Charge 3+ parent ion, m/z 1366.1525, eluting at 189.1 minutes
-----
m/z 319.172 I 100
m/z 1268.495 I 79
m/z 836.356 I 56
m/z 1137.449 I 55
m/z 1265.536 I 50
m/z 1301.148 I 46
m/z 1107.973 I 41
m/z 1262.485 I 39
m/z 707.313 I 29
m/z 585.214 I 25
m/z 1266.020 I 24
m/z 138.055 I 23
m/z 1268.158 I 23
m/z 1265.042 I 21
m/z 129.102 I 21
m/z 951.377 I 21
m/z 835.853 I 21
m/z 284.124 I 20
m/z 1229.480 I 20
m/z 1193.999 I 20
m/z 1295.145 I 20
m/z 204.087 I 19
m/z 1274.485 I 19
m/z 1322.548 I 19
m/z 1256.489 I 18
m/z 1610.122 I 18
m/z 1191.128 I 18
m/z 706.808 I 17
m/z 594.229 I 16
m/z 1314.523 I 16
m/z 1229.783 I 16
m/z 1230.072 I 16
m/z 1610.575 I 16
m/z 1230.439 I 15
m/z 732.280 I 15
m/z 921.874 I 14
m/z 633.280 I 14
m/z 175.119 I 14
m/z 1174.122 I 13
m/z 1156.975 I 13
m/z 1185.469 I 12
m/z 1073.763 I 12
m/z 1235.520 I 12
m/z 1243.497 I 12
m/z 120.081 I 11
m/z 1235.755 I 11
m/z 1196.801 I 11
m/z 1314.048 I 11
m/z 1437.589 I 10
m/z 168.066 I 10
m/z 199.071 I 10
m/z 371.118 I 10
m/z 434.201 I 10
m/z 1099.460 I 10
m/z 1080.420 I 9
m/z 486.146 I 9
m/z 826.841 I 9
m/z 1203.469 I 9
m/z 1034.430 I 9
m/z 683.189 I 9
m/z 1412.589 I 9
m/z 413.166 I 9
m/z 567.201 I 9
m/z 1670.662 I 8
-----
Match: VDS(ph)EGDFS(ph)ENDDAAGDFRS(ph)GDEEFKGEDELC(cam)DSGR
Confidence in the match: 0.95
Modified residues: phosphorylation on S3, phosphorylation on S8, phosphorylation on S19 and carbamidomethylation on C31 | Chemical formula: C155H229N44O79P3S | Calculated mass: 4095.4188 Da | Share of listed intensity explained: 50% | Cleavages seen: 15 of 34 | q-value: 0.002 | Species: Homo sapiens | Order not shown by the fragments: V1-D6, F7-D16, F17-S19, G20-D21, S33-G34
Fragment annotation:
y1+	175.119
y3+	319.172
y4+	434.201
y5+	594.229
y6+	707.313
y7+	836.356
y8+	951.377
y9+	1080.420
y10+	1137.449
y11+	1265.536
y11++	633.280
y12+	1412.589
y12++	706.808
y14++	835.853
y16++	921.874
y19++	1156.975
b6+	683.189
y14-H2O++	826.841
y18-H3PO4++	1034.430
y19-H3PO4++	1107.973
y21-H3PO4++	1193.999
y23-H3PO4++	1265.042
y24-H3PO4++	1322.548
b3-H3PO4+	284.124
b4-H3PO4+	413.166
b6-H3PO4+	585.214
b7-H3PO4+	732.280
imm. F	120.081

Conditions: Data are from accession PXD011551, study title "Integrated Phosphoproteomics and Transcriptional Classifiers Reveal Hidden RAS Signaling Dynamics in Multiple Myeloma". The sample comes from Homo sapiens. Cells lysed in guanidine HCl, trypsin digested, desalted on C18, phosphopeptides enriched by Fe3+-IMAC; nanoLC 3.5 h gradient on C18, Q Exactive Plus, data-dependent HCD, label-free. Proteins were subjected to digestion with trypsin. These are HCD spectra acquired on Q Exactive Plus.